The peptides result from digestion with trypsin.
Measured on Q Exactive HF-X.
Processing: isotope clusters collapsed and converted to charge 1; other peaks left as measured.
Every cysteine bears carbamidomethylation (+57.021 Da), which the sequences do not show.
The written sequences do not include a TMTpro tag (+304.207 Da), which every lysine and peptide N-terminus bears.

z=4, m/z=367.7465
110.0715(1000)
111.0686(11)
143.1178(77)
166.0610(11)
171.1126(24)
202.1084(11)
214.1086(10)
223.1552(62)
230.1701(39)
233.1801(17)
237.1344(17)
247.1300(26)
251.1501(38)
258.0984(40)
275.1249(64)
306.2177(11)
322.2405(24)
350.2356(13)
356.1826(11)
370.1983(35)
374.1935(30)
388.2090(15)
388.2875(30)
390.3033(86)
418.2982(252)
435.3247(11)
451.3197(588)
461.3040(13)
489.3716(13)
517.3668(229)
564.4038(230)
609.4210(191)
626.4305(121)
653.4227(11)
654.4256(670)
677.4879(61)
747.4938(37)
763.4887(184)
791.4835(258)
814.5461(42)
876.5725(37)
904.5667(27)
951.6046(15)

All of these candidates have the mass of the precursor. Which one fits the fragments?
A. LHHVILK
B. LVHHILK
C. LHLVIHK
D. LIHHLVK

B. Matched fragment ions of the b and y series: 6 for A, 10 for B, 2 for C and 2 for D.

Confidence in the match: 99%
Peak identities: 110.0715 (immonium H), 223.1552 (internal HI-CO), 237.1344 (internal VH), 247.1300 (internal HH-CO), 251.1501 (internal HI), 275.1249 (internal HH), 374.1935 (internal VHH), 388.2090 (internal HHI), 390.3033 (a1), 418.2982 (b1), 451.3197 (y1), 489.3716 (a2), 517.3668 (b2), 564.4038 (y2), 626.4305 (a3), 654.4256 (b3), 677.4879 (y3), 763.4887 (a4), 791.4835 (b4), 814.5461 (y4), 876.5725 (a5), 904.5667 (b5), 951.6046 (y5)